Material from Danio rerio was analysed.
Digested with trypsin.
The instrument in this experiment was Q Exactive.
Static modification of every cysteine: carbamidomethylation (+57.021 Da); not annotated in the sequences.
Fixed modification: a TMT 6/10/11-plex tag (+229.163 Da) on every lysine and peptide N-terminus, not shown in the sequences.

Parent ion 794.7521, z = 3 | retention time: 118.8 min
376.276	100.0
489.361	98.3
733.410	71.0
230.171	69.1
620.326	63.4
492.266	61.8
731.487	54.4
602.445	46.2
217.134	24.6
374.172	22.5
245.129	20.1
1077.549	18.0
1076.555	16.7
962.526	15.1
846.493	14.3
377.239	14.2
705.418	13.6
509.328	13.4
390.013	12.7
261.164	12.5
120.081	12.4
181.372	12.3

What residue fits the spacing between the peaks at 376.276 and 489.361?
The gap equals 113.085 and corresponds to leucine or isoleucine (L/I), which has a residue mass of 113.084.

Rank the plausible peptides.
FDQLLDDESDPFEILK - very high

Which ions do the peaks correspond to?
120.081 imm. F, 217.134 internal-PF-CO, 230.171 tag ion, 245.129 internal-PF, 374.172 internal-PFE, 376.276 y1, 377.239 b1, 489.361 y2, 492.266 b2, 602.445 y3, 620.326 b3, 705.418 a4, 731.487 y4, 733.410 b4, 846.493 b5, 1076.555 b7, 1077.549 b7 iso1

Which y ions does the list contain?
y1, y2, y3 and y4.

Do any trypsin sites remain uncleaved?
Missed sites: 0.

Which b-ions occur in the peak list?
b1, b2, b3, b4, b5 and b7.

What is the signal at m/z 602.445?
m/z 602.445 is assigned as y3, that is, the last 3 residues (ILK), charge 1+.